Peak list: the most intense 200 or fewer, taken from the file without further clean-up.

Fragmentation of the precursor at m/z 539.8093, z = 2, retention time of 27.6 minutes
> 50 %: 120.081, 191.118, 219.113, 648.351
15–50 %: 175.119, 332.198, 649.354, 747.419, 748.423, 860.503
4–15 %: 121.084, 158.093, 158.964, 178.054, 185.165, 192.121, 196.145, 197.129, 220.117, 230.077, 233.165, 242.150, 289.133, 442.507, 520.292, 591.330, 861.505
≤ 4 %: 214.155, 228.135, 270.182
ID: AFLVGALTMR
Est. probability: 99%
Molecular formula: C49H83N13O12S | Monoisotopic mass: 1077.6005 Da | Precursor mass error: +3.3 ppm | Explained intensity: 89% | Bond coverage: 6 of 9 | Protein match: Cartilage intermediate layer protein 2 (Cilp2, D3Z7H8) | Location: 719-728 | Organism: Mus musculus | Precursor neutral mass: 1077.604 Da
Peak annotations:
120.081 → immonium F
121.084 → immonium F 13C
158.093 → y1-NH3
175.119 → y1
191.118 → a2
192.121 → a2 13C
219.113 → b2
220.117 → b2 13C
228.135 → VGA internal
242.150 → GAL internal
270.182 → LVG internal
289.133 → y2-NH3
332.198 → b3
520.292 → y4
591.330 → y5
648.351 → y6
649.354 → y6 13C
747.419 → y7
748.423 → y7 13C
860.503 → y8
861.505 → y8 13C

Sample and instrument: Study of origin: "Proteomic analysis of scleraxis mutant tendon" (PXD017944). Organism of origin: Mus musculus. Conditions of this sample: material: plantaris tendon; genotype: scleraxis mutant; treatment: mechanical overload; time: 14 days overload; extract: 4 M guanidine-HCl soluble fraction. The peptides result from digestion with trypsin. The mass spectrometer was Q Exactive.